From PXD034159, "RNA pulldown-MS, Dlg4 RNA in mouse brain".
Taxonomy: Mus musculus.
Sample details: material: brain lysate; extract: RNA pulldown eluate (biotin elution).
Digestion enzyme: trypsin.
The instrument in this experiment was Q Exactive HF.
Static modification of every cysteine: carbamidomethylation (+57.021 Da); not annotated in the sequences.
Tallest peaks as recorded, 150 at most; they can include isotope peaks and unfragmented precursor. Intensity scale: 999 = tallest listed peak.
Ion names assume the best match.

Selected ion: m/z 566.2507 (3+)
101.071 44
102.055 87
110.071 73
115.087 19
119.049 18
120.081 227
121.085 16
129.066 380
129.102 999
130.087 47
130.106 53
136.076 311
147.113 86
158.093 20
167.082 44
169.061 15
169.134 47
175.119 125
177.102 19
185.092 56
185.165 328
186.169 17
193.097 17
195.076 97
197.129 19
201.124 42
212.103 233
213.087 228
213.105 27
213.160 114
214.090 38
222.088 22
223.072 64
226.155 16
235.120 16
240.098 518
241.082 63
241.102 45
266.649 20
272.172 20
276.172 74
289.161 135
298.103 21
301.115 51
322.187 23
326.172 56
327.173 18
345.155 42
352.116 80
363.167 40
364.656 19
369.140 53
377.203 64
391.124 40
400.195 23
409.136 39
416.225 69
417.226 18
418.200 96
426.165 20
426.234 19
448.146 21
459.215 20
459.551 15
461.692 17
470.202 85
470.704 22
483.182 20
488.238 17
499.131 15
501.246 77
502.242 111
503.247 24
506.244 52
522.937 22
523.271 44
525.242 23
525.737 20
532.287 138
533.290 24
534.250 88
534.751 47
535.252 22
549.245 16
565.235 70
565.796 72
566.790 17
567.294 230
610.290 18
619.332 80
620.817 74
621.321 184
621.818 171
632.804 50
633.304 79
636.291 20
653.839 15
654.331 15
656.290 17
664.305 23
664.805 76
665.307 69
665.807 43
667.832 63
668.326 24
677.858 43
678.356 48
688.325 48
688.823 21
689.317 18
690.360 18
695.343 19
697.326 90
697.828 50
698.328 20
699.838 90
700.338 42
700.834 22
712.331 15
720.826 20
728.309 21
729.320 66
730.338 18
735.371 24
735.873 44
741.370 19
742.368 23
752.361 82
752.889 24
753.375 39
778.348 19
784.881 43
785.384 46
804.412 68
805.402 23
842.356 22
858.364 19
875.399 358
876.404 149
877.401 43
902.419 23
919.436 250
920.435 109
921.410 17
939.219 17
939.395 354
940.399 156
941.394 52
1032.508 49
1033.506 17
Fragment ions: y(1) 175.119, y(2) 289.161, y(3) 418.200, y(5) 728.309, y(5)++ 364.656, y(6) 842.356, y(7) 939.395, y(7)++ 470.202, y(8)++ 534.250, y(10)++ 636.291, y(11)++ 664.805, y(12)++ 729.320, b(2) 240.098, b(3) 369.140, b(4) 426.165, b(5) 483.182, y(1)-NH3 158.093, y(3)-H2O 400.195, y(5)-CH4SO 664.305, y(6)-CH4SO 778.348, y(7)-CH4SO 875.399, y(7)-NH3++ 461.692, y(8)-H2O++ 525.242, y(8)-NH3++ 525.737, y(11)-CH4SO++ 632.804, y(11)-NH3++ 656.290, y(12)-CH4SO++ 697.326, y(12)-NH3++ 720.826, b(2)-H2O 222.088, b(2)-NH3 223.072, b(3)-NH3 352.116, b(4)-NH3 409.136, a(2) 212.103, Q immonium 101.071, E immonium 102.055, F immonium 120.081, Y immonium 136.076, F immonium isotope 121.085, a(2) isotope 213.105, b(2) isotope 241.102, y(7)++ isotope 470.704, y(8)++ isotope 534.751, y(8)++ 2nd isotope 535.252, y(11)++ isotope 665.307, y(11)++ 2nd isotope 665.807, y(12)-CH4SO++ isotope 697.828, y(12)-CH4SO++ 2nd isotope 698.328, y(7)-CH4SO isotope 876.404, y(7)-CH4SO 2nd isotope 877.401, y(7) isotope 940.399, y(7) 2nd isotope 941.394
Putative peptide: (-17.03)-QQEGGFKPNYM(+15.99)ENR 99%
Modifications: cyclisation to pyroglutamate on the N-terminus and oxidation on M11
Chemical formula: C72H105N21O25S
Error: -0.5 ppm
Explained intensity: 40%
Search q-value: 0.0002
Protein match: Paraspeckle component 1 (Pspc1, Q8R326)
Species: Mus musculus
Precursor neutral mass: 1695.730 Da
Residues the ladder does not order: Q1-Q2, Y10-M11
Likely also present: VLDNAIETEK, 2+, precursor 566.30. Ions: y(1) 147.113, b(2) 213.160, y(3) 377.203, y(4) 506.244, y(5) 619.332, y(7) 804.412, y(8) 919.436